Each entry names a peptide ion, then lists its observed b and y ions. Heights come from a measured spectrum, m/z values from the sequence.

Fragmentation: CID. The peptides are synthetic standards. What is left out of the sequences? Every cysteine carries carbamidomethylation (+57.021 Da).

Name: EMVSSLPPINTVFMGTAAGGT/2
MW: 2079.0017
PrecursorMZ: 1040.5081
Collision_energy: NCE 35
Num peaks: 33
305.146 4 y4
360.159 14 b3
376.183 14 y5
447.191 11 b4
477.230 6 y6
534.223 51 b5
534.252 51 y7
647.307 543 b6
665.292 63 y8
744.360 18 b7
812.361 150 y9
841.412 12 b8
911.429 43 y10
954.496 104 b9
1012.477 47 y11
1068.539 42 b10
1126.520 101 y12
1169.587 35 b11
1239.604 5 y13
1268.656 123 b12
1336.657 27 y14
1415.724 630 b13
1433.709 999 y15
1546.764 86 b14
1546.793 86 y16
1603.786 14 b15
1633.825 13 y17
1704.833 37 b16
1720.857 38 y18
1775.871 48 b17
1819.926 3 y19
1846.908 11 b18
1903.929 7 b19

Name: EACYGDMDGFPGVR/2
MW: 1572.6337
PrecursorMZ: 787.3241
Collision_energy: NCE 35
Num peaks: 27
274.187 4 y2
331.209 20 y3
361.118 48 b3
374.193 2 y7^2
428.262 999 y4
497.227 3 y9^2
524.181 25 b4
575.330 95 y5
581.202 17 b5
607.269 30 y11^2
632.352 220 y6
687.284 325 y12^2
696.229 35 b6
722.803 13 y13^2
747.378 277 y7
827.270 61 b7
878.419 121 y8
942.297 75 b8
993.446 94 y9
999.318 26 b9
1050.467 311 y10
1146.387 393 b10
1213.531 181 y11
1243.439 15 b11
1300.461 1 b12
1373.561 15 y12
1399.529 44 b13

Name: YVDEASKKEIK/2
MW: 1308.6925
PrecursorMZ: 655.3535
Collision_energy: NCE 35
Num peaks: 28
260.197 391 y2
263.139 196 b2
323.218 1 y5^2
366.734 4 y6^2
378.166 251 b3
389.239 96 y3
397.190 10 b7^2
402.253 42 y7^2
461.237 19 b8^2
466.774 205 y8^2
507.209 106 b4
517.334 301 y4
524.288 883 y9^2
525.759 110 b9^2
573.822 334 y10^2
578.246 107 b5
582.301 350 b10^2
645.429 98 y5
665.278 45 b6
732.461 462 y6
793.373 113 b7
803.499 529 y7
921.468 240 b8
932.541 391 y8
1047.568 999 y9
1050.510 876 b9
1146.636 42 y10
1163.594 776 b10

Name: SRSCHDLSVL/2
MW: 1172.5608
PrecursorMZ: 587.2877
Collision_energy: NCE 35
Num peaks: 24
231.170 42 y2
244.140 10 b2
314.635 11 b5^2
318.202 20 y3
331.172 4 b3
342.190 1 y6^2
372.148 310 b6^2
422.205 3 y7^2
428.690 689 b7^2
431.286 28 y4
465.721 10 y8^2
472.206 999 b8^2
491.203 34 b4
521.740 567 b9^2
543.772 3 y9^2
546.313 13 y5
628.262 123 b5
683.372 20 y6
743.289 197 b6
843.403 3 y7
856.373 226 b7
930.435 17 y8
943.405 110 b8
1042.474 18 b9

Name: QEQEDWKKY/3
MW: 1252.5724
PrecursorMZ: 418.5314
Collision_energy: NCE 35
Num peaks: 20
182.081 41 y1
219.639 2 y3^2
258.108 23 b2
310.176 15 y2
312.679 999 y4^2
370.192 165 y5^2
386.167 14 b3
434.714 196 y6^2
438.271 19 y3
472.709 2 b7^2
498.743 132 y7^2
515.210 7 b4
536.757 154 b8^2
563.264 21 y8^2
624.350 12 y4
630.237 41 b5
739.377 4 y5
816.316 1 b6
868.420 1 y6
944.411 1 b7

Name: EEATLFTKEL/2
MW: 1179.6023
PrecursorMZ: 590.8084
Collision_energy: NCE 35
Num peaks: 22
259.092 52 b2
261.145 87 y2
319.181 1 y5^2
330.130 50 b3
375.723 12 y6^2
389.239 257 y3
426.247 8 y7^2
431.177 60 b4
461.766 35 y8^2
490.287 657 y4
525.261 345 b9^2
526.287 999 y9^2
544.261 129 b5
637.356 997 y5
691.330 96 b6
750.440 341 y6
792.377 64 b7
851.487 157 y7
920.472 156 b8
922.524 154 y8
1049.515 205 b9
1051.567 108 y9

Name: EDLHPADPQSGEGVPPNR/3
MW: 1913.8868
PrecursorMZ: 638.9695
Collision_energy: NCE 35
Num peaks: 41
242.137 88 y4^2
245.077 1 b2
289.162 3 y2
291.672 4 y5^2
296.640 1 b5^2
320.182 1 y6^2
332.158 2 b6^2
358.161 1 b3
384.704 5 y7^2
386.215 38 y3
413.214 4 y8^2
456.730 12 y9^2
483.267 999 y4
495.220 20 b4
502.228 20 b9^2
520.760 4 y10^2
545.744 49 b10^2
569.286 105 y11^2
574.254 36 b11^2
582.336 50 y5
592.273 6 b5
663.310 3 b6
667.286 99 b13^2
710.844 21 y14^2
716.821 987 b14^2
765.347 12 b15^2
768.400 36 y7
778.337 87 b7
779.374 22 y15^2
825.421 32 y8
835.916 13 y16^2
870.895 9 b17^2
893.429 1 y17^2
912.453 27 y9
1003.448 28 b9
1090.480 12 b10
1137.565 2 y11
1147.501 9 b11
1276.544 1 b12
1333.566 4 b13
1432.634 40 b14

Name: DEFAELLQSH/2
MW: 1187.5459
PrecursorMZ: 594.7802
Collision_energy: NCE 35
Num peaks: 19
243.109 217 y2
245.077 429 b2
299.171 3 y5^2
363.693 2 y6^2
371.167 658 y3
392.145 446 b3
399.211 11 y7^2
463.182 427 b4
472.745 493 y8^2
484.251 877 y4
537.267 14 y9^2
597.336 7 y5
705.309 633 b6
726.378 817 y6
797.415 795 y7
818.393 999 b7
944.484 721 y8
946.452 275 b8
1033.484 59 b9

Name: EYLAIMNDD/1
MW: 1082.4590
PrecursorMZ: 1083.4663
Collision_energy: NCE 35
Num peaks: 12
363.115 63 y3
406.197 64 b3
477.234 317 b4
494.155 284 y4
590.318 896 b5
607.239 446 y5
678.276 254 y6
721.359 646 b6
791.360 420 y7
835.402 279 b7
950.429 999 b8
954.424 53 y8

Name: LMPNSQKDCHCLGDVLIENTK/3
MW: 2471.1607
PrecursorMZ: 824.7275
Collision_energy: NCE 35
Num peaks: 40
245.132 18 b2
246.127 6 y4^2
248.160 9 y2
302.669 15 y5^2
342.185 3 b3
359.211 15 y6^2
362.203 53 y3
456.228 17 b4
466.258 20 y8^2
491.246 93 y4
543.260 9 b5
551.311 30 y10^2
604.330 126 y5
606.268 87 b10^2
631.326 63 y11^2
671.318 41 b6
717.414 166 y6
742.826 35 b12^2
771.337 161 b13^2
779.871 220 y13^2
799.413 56 b7
816.483 999 y7
828.850 31 b14^2
837.385 48 y14^2
914.440 216 b8
931.509 51 y8
934.926 120 b16^2
988.531 168 y9
991.468 116 b17^2
1008.977 179 y17^2
1055.990 120 b18^2
1065.999 55 y18^2
1074.471 19 b9
1101.615 152 y10
1163.535 8 b20^2
1180.046 16 y20^2
1261.646 49 y11
1656.693 3 b14
1673.762 7 y14
1755.761 5 b15

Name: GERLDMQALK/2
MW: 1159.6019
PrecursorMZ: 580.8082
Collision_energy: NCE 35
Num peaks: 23
187.071 6 b2
260.197 30 y2
286.145 10 b5^2
331.234 24 y3
343.172 13 b3
351.666 12 b6^2
353.184 20 y6^2
451.213 53 b8^2
456.257 19 b4
459.293 24 y4
487.776 27 y8^2
507.755 122 b9^2
552.298 459 y9^2
571.283 999 b5
590.333 7 y5
702.324 18 b6
705.360 17 y6
818.444 31 y7
830.383 7 b7
901.420 35 b8
974.545 6 y8
1014.504 34 b9
1103.588 1 y9

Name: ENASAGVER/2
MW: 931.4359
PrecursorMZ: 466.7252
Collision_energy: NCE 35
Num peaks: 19
175.119 79 y1
244.093 57 b2
266.148 4 y5^2
304.162 530 y2
309.664 15 y6^2
315.130 39 b3
345.182 59 y7^2
402.162 36 b4
402.204 36 y8^2
403.230 125 y3
460.251 999 y4
473.199 7 b5
530.221 12 b6
531.289 384 y5
618.321 269 y6
629.289 13 b7
689.358 136 y7
758.332 15 b8
803.401 8 y8

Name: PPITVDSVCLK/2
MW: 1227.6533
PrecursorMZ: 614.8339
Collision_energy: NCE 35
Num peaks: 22
195.113 16 b2
260.197 75 y2
308.197 129 b3
361.181 2 y6^2
409.245 89 b4
420.228 176 y3
461.239 6 y8^2
508.313 109 b5
517.781 20 y9^2
519.296 43 y4
566.308 999 y10^2
606.328 535 y5
623.340 319 b6
710.372 46 b7
721.355 318 y6
809.440 142 b8
820.423 283 y7
921.471 752 y8
969.471 167 b9
1034.555 238 y9
1082.555 91 b10
1131.608 239 y10